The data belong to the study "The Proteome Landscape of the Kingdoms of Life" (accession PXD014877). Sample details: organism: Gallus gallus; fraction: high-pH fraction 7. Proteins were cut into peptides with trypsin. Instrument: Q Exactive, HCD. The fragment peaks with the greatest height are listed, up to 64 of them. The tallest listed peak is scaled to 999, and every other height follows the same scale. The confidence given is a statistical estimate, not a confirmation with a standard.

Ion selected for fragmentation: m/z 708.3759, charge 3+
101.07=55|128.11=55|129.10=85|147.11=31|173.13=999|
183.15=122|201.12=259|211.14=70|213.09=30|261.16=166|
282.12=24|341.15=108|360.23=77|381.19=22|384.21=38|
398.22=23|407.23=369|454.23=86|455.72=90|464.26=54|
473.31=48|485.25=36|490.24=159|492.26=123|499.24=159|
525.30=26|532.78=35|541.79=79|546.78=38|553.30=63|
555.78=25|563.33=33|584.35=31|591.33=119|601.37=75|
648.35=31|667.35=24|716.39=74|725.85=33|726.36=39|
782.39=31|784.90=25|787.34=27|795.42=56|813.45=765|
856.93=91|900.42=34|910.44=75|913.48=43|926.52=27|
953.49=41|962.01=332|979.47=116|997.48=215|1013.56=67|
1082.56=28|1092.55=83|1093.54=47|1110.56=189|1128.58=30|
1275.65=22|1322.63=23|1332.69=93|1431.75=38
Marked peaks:
y1+ +K: 147.11
y2+ +N: 261.16
y3+ +V: 360.23
y4+ +L: 473.31
y5+ +Q: 601.37
y6+ +D: 716.39
y7+ +P: 813.45
y7++: 407.23
y8+ +L: 926.52
y9+ +S: 1013.56
y10+ +D: 1128.58
y11+ +F: 1275.65
y12+ +G: 1332.69
y13+ +V: 1431.75
y14++ +H: 784.90
y16++ +SG: 856.93
y17++ +L: 913.48
y18++ +P: 962.01
b2+ +TV: 201.12
b11+: 1110.56
b11++: 555.78
y1-H2O+: 129.10
y5-NH3+: 584.35
y7-H2O++: 398.22
y18-NH3++: 953.49
b11-H2O+: 1092.55
b11-H2O++: 546.78
a2+: 173.13
a11+: 1082.56
internal-PL-CO: 183.15
internal-PL: 211.14
internal-PD: 213.09
internal-SGH: 282.12
internal-PDQ: 341.15
internal-SGHV: 381.19
internal-LPDQ: 454.23
internal-PLSGH: 492.26
internal-PDQLV: 553.30
internal-PLSGHV: 591.33
internal-PDQLVN: 667.35
imm(Q): 101.07
Ranking: {"TVPLSGHVGFDSLPDQLVNK": 0.99}
Modifications: none
Theoretical neutral mass: 2122.1059 Da
Matched intensity: 77%
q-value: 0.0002
Observed mass: 2122.106 Da